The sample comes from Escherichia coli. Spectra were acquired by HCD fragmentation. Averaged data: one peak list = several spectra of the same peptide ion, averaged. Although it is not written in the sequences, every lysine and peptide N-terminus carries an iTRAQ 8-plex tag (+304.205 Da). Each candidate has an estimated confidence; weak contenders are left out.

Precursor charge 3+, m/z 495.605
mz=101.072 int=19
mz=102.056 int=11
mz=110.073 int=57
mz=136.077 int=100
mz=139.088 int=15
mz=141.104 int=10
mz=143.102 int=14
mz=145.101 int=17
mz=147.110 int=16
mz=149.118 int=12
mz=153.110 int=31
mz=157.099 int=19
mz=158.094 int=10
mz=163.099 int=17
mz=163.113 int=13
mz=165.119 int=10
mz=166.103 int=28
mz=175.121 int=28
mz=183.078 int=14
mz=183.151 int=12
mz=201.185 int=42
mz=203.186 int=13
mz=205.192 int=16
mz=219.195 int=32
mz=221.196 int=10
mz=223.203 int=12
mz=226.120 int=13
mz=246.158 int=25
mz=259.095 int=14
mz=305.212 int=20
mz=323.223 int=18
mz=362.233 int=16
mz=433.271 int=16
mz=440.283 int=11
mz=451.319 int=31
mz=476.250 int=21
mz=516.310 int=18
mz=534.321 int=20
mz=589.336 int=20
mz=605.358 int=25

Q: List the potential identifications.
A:
1) GATAYQITEAR, probability 99%

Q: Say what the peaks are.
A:
136.077,Imm-Y
175.121,y1
246.158,y2
605.358,b4
476.250,y4
589.336,y5
305.212,intact tag
534.321,b3
101.072,Imm-Q
516.310,b3-H2O
362.233,b1
433.271,b2
102.056,Imm-E
158.094,y1-NH3

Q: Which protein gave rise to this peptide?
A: Uncharacterized protein YhcN (yhcN, P64614), residues 64 to 74.

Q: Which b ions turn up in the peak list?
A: b1, b2, b3 and b4.